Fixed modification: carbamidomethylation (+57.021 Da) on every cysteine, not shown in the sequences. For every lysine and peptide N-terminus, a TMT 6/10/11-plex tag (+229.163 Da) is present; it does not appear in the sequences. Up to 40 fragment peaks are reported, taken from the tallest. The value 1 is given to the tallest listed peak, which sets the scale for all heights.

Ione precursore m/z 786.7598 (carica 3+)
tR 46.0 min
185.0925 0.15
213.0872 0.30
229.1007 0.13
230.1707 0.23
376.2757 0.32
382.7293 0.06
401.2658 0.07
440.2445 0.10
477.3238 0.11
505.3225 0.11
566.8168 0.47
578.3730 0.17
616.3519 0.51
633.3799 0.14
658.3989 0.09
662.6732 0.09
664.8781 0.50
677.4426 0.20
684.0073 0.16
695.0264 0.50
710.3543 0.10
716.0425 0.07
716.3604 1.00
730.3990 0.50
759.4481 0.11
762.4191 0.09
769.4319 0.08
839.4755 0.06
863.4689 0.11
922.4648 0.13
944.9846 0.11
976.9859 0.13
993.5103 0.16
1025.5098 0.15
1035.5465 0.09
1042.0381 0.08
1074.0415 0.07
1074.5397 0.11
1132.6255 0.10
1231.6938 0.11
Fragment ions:
376.2757 y1+
477.3238 y2+
578.3730 y3+
677.4426 y4+
922.4648 b5+
1035.5465 b6+
230.1707 intact tag
Top candidate: YWSQQIEESTTVVTTK [90%]
Monoisotopic mass: 2357.2520 Da | Bond coverage: 6 of 15 | Source protein: Keratin, type I cytoskeletal 18 (Krt18, Q5BJY9) | Position in protein: 263-278 | Observed mass: 2357.258 Da | Residues the ladder does not order: Y1-Q5, E7-V12

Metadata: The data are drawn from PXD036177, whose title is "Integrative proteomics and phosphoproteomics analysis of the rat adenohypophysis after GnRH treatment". This sample is of Rattus norvegicus origin. The sample: material: adenohypophysis; multiplexed conditions: negative control and GnRH (gonadorelin) treated. Digest: trypsin. The measurements used Q Exactive HF as the mass spectrometer and HCD for fragmentation.